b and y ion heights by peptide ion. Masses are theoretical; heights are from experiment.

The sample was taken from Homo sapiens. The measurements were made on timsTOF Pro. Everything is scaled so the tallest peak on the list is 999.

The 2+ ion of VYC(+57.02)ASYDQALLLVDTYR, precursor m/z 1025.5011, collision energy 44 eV
• mz:423.170 ab:961 (b3)
• mz:439.230 ab:829 (y3)
• mz:554.257 ab:631 (y4)
• mz:653.325 ab:999 (y5)
• mz:766.409 ab:801 (y6)
• mz:879.493 ab:132 (y7)
• mz:992.578 ab:556 (y8)
• mz:1058.425 ab:396 (b9)
• mz:1171.509 ab:254 (b10)
• mz:1469.763 ab:273 (y12)

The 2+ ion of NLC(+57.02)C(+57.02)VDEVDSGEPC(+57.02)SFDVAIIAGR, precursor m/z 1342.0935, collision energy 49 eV
• mz:388.165 ab:335 (b3)
• mz:416.262 ab:749 (y4)
• mz:600.383 ab:385 (y6)
• mz:699.451 ab:585 (y7)
• mz:762.291 ab:999 (b6)
• mz:814.478 ab:328 (y8)
• mz:961.547 ab:371 (y9)
• mz:990.402 ab:71 (b8)
• mz:1048.579 ab:528 (y10)
• mz:1105.429 ab:385 (b9)
• mz:1192.461 ab:428 (b10)
• mz:1305.662 ab:478 (y12)
• mz:1378.525 ab:471 (b12)

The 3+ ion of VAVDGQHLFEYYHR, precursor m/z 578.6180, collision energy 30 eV
• mz:312.178 ab:224 (y2)
• mz:319.656 ab:205 (y4++)
• mz:354.177 ab:266 (b7++)
• mz:385.208 ab:293 (b4)
• mz:442.230 ab:193 (b5)
• mz:475.241 ab:261 (y3)
• mz:582.783 ab:405 (y8++)
• mz:638.305 ab:578 (y4)
• mz:646.812 ab:214 (y9++)
• mz:675.323 ab:470 (y10++)
• mz:707.347 ab:147 (b7)
• mz:732.836 ab:189 (y11++)
• mz:767.347 ab:409 (y5)
• mz:780.367 ab:118 (b13++)
• mz:782.371 ab:730 (y12++)
• mz:817.889 ab:999 (y13++)
• mz:820.431 ab:122 (b8)
• mz:914.416 ab:651 (y6)
• mz:967.500 ab:147 (b9)
• mz:1027.500 ab:332 (y7)
• mz:1096.542 ab:104 (b10)
• mz:1164.558 ab:151 (y8)
• mz:1292.617 ab:79 (y9)
• mz:1464.666 ab:94 (y11)

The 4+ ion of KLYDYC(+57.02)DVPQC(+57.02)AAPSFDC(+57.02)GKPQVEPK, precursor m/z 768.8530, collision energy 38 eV
• mz:244.166 ab:490 (y2)
• mz:472.277 ab:396 (y4)
• mz:529.237 ab:289 (b8++)
• mz:696.335 ab:735 (y12++)
• mz:744.861 ab:63 (y13++)
• mz:780.380 ab:383 (y14++)
• mz:895.914 ab:396 (y16++)
• mz:958.398 ab:659 (b7)
• mz:958.421 ab:358 (b16++)
• mz:1008.469 ab:999 (y18++)
• mz:1042.535 ab:572 (y9)
• mz:1057.466 ab:540 (b8)
• mz:1157.562 ab:170 (y10)
• mz:1282.577 ab:295 (b10)

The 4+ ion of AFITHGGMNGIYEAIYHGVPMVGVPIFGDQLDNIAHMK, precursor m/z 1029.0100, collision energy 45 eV
• mz:278.153 ab:872 (y2)
• mz:486.249 ab:542 (y4)
• mz:592.790 ab:429 (y10++)
• mz:694.835 ab:957 (y12++)
• mz:751.377 ab:999 (y13++)
• mz:799.903 ab:711 (y14++)
• mz:828.403 ab:520 (y7)
• mz:941.487 ab:450 (y8)
• mz:966.957 ab:77 (b18++)
• mz:1016.491 ab:746 (b19++)
• mz:1069.546 ab:380 (y9)
• mz:1184.573 ab:232 (y10)
• mz:1208.583 ab:788 (b23++)
• mz:1241.594 ab:302 (y11)
• mz:1258.117 ab:788 (b24++)
• mz:1388.663 ab:485 (y12)
• mz:1462.678 ab:718 (b14)
• mz:1501.747 ab:260 (y13)

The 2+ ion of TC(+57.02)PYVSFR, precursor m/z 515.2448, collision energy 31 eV
• mz:409.219 ab:198 (y3)
• mz:508.288 ab:203 (y4)
• mz:522.202 ab:265 (b4)
• mz:671.351 ab:215 (y5)
• mz:768.404 ab:999 (y6)

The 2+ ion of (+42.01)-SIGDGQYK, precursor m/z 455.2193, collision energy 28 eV
• mz:310.176 ab:172 (y2)
• mz:472.204 ab:463 (b5)
• mz:610.283 ab:384 (y5)
• mz:667.305 ab:999 (y6)
• mz:780.389 ab:437 (y7)

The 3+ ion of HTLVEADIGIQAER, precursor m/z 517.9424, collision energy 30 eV
• mz:304.162 ab:396 (y2)
• mz:375.199 ab:999 (y3)
• mz:451.266 ab:687 (b4)
• mz:503.257 ab:824 (y4)
• mz:580.309 ab:824 (b5)
• mz:589.314 ab:122 (b11++)
• mz:616.341 ab:677 (y5)
• mz:651.346 ab:338 (b6)
• mz:673.363 ab:962 (y6)
• mz:766.373 ab:936 (b7)
• mz:786.447 ab:455 (y7)
• mz:879.457 ab:375 (b8)
• mz:901.474 ab:301 (y8)
• mz:936.479 ab:233 (b9)

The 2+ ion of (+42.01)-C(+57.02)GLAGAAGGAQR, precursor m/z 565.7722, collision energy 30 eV
• mz:374.215 ab:516 (y3)
• mz:572.250 ab:383 (b6)
• mz:630.332 ab:999 (y7)
• mz:758.390 ab:207 (y9)
• mz:871.474 ab:983 (y10)
• mz:928.496 ab:457 (y11)

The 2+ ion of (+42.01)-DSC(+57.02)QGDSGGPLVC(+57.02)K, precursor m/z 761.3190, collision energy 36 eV
• mz:307.143 ab:761 (y2)
• mz:405.107 ab:304 (b3)
• mz:406.212 ab:522 (y3)
• mz:533.166 ab:470 (b4)
• mz:590.188 ab:576 (b5)
• mz:616.349 ab:172 (y5)
• mz:673.370 ab:900 (y6)
• mz:705.214 ab:490 (b6)
• mz:730.392 ab:450 (y7)
• mz:817.424 ab:576 (y8)
• mz:932.451 ab:999 (y9)
• mz:989.472 ab:318 (y10)
• mz:1003.342 ab:331 (b10)
• mz:1117.531 ab:417 (y11)
• mz:1277.561 ab:443 (y12)

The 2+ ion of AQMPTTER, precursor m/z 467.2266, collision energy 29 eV
• mz:200.103 ab:79 (b2)
• mz:304.162 ab:54 (y2)
• mz:331.143 ab:95 (b3)
• mz:405.209 ab:101 (y3)
• mz:506.257 ab:57 (y4)
• mz:603.310 ab:999 (y5)
• mz:734.350 ab:747 (y6)

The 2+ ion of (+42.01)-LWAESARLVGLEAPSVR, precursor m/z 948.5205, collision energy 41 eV
• mz:529.309 ab:173 (y5)
• mz:629.293 ab:415 (b5)
• mz:658.352 ab:151 (y6)
• mz:771.436 ab:999 (y7)
• mz:828.457 ab:260 (y8)
• mz:1125.605 ab:233 (b10)